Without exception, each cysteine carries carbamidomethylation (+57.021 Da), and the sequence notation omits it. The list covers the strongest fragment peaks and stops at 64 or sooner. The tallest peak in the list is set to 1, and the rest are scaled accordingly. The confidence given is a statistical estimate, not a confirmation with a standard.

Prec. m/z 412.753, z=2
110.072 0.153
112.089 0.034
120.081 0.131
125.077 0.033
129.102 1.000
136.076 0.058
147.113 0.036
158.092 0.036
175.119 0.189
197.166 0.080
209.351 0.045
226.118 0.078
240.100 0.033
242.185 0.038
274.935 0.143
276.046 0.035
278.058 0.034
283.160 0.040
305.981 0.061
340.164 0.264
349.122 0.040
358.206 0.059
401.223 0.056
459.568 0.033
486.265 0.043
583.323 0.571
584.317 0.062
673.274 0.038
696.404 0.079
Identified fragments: y1 +K at 147.11; y3 +NP at 358.21; y4 +Q at 486.27; y5 +P at 583.32; y6 +L at 696.40; b2 +KL at 242.19; y1-H2O at 129.10
Possible identities:
#1 KLPQNPK, probability 99%
Theoretical neutral mass: 823.4916 Da
Cleavages seen: 5 of 6
Taxon: Homo sapiens
Order not fixed by the main ion series: N5-P6

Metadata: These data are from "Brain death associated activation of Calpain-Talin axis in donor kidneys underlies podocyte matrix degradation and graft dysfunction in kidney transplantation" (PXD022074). In terms of species, the sample is from Homo sapiens. Recorded for this sample: run type: fraction series; material: kidney cortex biopsy, pooled; fraction: gel slice 05. The sample was digested using trypsin. The data come from Q Exactive HF.